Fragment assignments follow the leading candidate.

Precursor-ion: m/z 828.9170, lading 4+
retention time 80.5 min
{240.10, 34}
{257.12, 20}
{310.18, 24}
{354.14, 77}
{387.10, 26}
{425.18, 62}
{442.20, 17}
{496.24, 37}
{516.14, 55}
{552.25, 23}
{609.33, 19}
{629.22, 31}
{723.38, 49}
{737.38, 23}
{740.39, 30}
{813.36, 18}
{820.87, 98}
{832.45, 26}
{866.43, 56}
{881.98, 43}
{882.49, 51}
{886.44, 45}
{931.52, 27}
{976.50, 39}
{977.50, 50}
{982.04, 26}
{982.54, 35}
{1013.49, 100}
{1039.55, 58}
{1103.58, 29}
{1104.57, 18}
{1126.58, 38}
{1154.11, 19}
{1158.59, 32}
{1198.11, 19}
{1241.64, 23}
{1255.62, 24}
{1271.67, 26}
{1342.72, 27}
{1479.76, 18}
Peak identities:
* 723.38 = y7
* 886.44 = y8
* 882.49 = y16++
* 982.54 = y18++
* 1198.11 = y22++
* 1241.64 = y23++
* 257.12 = b2
* 442.20 = b4
* 1255.62 = y11-NH3
* 240.10 = b2-NH3
* 354.14 = b3-NH3
* 425.18 = b4-NH3
* 552.25 = b5-H2O
* 813.36 = b8-H2O
Best candidate: QQNAQGGFSSTQDTVVALHALSK[Carboxymethyl]YGAATFTR
P(correct): 0.35
Neutral mass: 3311.639 Da

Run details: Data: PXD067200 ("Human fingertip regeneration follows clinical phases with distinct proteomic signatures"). The origin of the sample is Homo sapiens. Sample details: material: wound fluid; clinical group: fingertip amputation wound; treatment: silicone finger cap. Cleaved with trypsin. The instrument used was Q Exactive HF.